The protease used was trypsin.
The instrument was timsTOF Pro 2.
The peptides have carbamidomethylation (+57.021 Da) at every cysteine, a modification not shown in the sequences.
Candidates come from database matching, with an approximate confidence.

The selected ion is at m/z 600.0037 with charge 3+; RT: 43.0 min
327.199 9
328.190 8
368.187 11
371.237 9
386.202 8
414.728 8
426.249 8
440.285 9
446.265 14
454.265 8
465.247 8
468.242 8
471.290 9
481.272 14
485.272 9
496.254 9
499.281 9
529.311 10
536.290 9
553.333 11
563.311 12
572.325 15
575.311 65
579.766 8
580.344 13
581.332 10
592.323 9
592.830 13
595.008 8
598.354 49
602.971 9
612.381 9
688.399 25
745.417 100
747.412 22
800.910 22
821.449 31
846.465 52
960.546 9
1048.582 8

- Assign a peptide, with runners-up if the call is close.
  LGNTLVGPSLTGIETVAR (confidence 99%)

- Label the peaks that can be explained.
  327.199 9 n/a
328.190 8 n/a
368.187 11 b4-18
371.237 9 n/a
386.202 8 b4
414.728 8 y8-18^2+
426.249 8 n/a
440.285 9 n/a
446.265 14 y4
454.265 8 n/a
465.247 8 n/a
468.242 8 n/a
471.290 9 a5
481.272 14 b5-18
485.272 9 n/a
496.254 9 n/a
499.281 9 b5
529.311 10 n/a
536.290 9 n/a
553.333 11 n/a
563.311 12 y11-18^2+
572.325 15 y11^2+
575.311 65 y5
579.766 8 n/a
580.344 13 b6-18
581.332 10 b6-17
592.323 9 y12-17^2+
592.830 13 n/a
595.008 8 n/a
598.354 49 b6
602.971 9 n/a
612.381 9 n/a
688.399 25 y6
745.417 100 y7
747.412 22 n/a
800.910 22 n/a
821.449 31 b9-18
846.465 52 y8
960.546 9 n/a
1048.582 8 n/a

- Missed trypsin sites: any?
  It has none.

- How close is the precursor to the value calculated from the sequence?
  Theoretical m/z = 600.0071, thus error = -5.7 ppm.